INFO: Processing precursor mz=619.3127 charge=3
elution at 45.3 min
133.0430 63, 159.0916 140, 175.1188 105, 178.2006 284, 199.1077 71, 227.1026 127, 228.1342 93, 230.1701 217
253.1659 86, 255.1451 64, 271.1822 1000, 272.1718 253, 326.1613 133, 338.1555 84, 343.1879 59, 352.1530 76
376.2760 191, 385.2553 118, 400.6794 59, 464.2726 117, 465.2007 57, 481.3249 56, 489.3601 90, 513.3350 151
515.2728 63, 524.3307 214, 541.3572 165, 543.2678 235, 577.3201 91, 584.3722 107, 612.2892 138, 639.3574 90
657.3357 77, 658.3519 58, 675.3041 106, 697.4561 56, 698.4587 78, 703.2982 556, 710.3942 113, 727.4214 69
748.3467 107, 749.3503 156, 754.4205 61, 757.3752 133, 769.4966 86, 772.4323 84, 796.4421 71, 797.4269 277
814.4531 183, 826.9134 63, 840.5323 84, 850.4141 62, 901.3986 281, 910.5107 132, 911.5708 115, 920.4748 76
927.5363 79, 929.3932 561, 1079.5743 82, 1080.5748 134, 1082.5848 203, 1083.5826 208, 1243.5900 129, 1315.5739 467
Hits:
* WRAEC[Carbamidomethyl]PELSADLRPR - firm
Molecular formula: C79H126N26O24S
Matched intensity: 65%
Protein: Alpha-tocopherol transfer protein (Ttpa, Q8BWP5)
Location: 76-90
Taxon: Mus musculus
Neutral mass: 1854.916 Da
Ion assignments:
133.04,Imm-C(cam)
159.09,Imm-W
175.12,y1
199.11,PE-CO internal
227.10,PE internal
255.15,y2-NH3
271.18,y4++
272.17,y2
326.16,b2-NH3
343.19,b2
352.15,b5++
400.68,b6++
464.27,y8++
465.20,b7++
515.27,a4
524.33,y4-NH3
541.36,y4
543.27,b4
577.32,y10++
639.36,y5-NH3
657.34,y11++
675.30,a5
703.30,b5
710.39,y6-NH3
727.42,y6
757.38,y13++
796.44,y7-H2O
797.43,y7-NH3
814.45,y7
826.91,y14-NH3++
901.40,a7
910.51,y8-NH3
927.54,y8
929.39,b7
1315.57,b11

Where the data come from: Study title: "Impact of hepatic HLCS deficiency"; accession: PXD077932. In terms of species, the sample is from Mus musculus. Protein digestion was performed with trypsin. Data were collected with HCD fragmentation on Orbitrap Fusion Lumos.